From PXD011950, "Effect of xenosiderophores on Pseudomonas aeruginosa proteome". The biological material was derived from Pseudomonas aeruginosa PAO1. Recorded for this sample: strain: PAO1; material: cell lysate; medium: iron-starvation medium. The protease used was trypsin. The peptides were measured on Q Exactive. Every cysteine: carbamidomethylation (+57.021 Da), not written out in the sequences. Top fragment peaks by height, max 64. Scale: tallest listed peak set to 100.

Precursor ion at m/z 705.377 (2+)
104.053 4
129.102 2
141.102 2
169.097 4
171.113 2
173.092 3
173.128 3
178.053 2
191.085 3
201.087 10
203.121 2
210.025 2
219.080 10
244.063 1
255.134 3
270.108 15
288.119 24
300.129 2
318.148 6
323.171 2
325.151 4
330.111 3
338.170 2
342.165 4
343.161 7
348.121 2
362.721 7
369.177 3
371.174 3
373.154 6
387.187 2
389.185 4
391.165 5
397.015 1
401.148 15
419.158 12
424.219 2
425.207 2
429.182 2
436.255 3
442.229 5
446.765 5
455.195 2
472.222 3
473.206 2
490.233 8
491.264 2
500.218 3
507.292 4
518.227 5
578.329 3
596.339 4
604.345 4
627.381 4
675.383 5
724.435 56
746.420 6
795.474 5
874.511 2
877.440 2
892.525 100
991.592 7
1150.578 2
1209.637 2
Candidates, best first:
1. AESMVPAPPQLAAK [confident, 99%]
Mods: none; Monoisotopic mass: 1408.7384 Da; Bonds covered: 7 of 13; Observed mass: 1408.739 Da; Specificity: one end was not made by the enzyme; Stretches of unproven order: A1-E2, P9-K14
Fragment matches: 104.053 = M immonium, 129.102 = y1-H2O, 141.102 = int(PA-CO), 169.097 = int(PA), 173.092 = a2, 191.085 = int(SM-CO), 201.087 = b2, 219.080 = int(SM), 270.108 = b3-H2O, 288.119 = b3, 318.148 = int(SMV), 323.171 = int(PPQ), 330.111 = int(ESM-H2O), 348.121 = int(ESM), 362.721 = y7++, 391.165 = a4, 401.148 = b4-H2O, 419.158 = b4, 436.255 = int(PPQL), 446.765 = y9++, 490.233 = a5, 491.264 = int(PAPPQ), 500.218 = b5-H2O, 507.292 = int(PPQLA), 518.227 = b5, 578.329 = int(PPQLAA), 604.345 = int(PAPPQL), 627.381 = y6, 724.435 = y7, 795.474 = y8, 892.525 = y9, 991.592 = y10